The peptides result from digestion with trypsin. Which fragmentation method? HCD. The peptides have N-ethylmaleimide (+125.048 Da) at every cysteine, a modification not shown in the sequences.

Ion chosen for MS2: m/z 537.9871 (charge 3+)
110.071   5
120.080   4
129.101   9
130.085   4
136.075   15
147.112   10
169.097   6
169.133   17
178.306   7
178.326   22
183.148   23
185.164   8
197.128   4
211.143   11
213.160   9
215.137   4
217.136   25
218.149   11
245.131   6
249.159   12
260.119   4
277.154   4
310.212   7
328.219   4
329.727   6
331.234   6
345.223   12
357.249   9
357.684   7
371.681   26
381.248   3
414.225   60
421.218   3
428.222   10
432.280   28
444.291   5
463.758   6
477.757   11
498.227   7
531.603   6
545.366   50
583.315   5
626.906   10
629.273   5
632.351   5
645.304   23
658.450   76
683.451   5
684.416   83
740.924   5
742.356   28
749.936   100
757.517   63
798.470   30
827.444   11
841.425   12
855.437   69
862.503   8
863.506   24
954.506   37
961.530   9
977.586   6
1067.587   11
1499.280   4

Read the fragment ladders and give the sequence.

With m/z 537.9871 and charge 3+, the precursor has a neutral mass of 1610.939 Da.

Reading the y ions from the C-terminus, with water plus a proton (19.018) as the start:
y1 147.112: +128.094 = K
y2 218.149: +71.037 = A
y3 331.234: +113.085 = L/I
y4 432.280: +101.046 = T
y5 545.366: +113.086 = L/I
y6 658.450: +113.084 = L/I
y7 757.517: +99.067 = V
Interval from the last y ion to the full peptide (MH+): 854.43 = a gap, left open

b series read N-terminus first; origin at a proton (1.007):
b2 245.131: +244.124 = perhaps F + P, or L/I + M (order unknown)
b? 645.304: +400.173 = a gap, left open
b? 742.356: +97.052 = P
b? 855.437: +113.081 = L/I
b? 954.506: +99.069 = V
b? 1067.587: +113.081 = L/I

Putting the steps together: {244.124}{400.173}PLVLLTLAK. This is not a full sequence. Leu and Ile weigh the same, so both are written L.

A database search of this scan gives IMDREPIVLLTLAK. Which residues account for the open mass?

IM weighs 244.125, for the gap of 244.124.
DRE weighs 400.171, for the gap of 400.173.
The peptide's calculated mass is 1610.943 Da.

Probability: 99%
Interpreted peaks: y1-H2O+ = 129.10, y1-NH3+ = 130.09, y1+ = 147.11, int PI-CO = 183.15, int IV-CO = 185.16, int LT-H2O = 197.13, int PI = 211.14, int IV = 213.16, int LT = 215.14, a2+ = 217.14, y2+ = 218.15, b2+ = 245.13, int PIV = 310.21, y6++ = 329.73, y3+ = 331.23, b6++ = 371.68, b7++ = 428.22, y4+ = 432.28, b8++ = 477.76, int DREP = 498.23, y5+ = 545.37, y11++ = 626.91, b5+ = 645.30, y6+ = 658.45, y12++ = 684.42, y13-H2O++ = 740.92, b6+ = 742.36, y13++ = 749.94, y7+ = 757.52, a7+ = 827.44, b7+ = 855.44, b8+ = 954.51, b9+ = 1067.59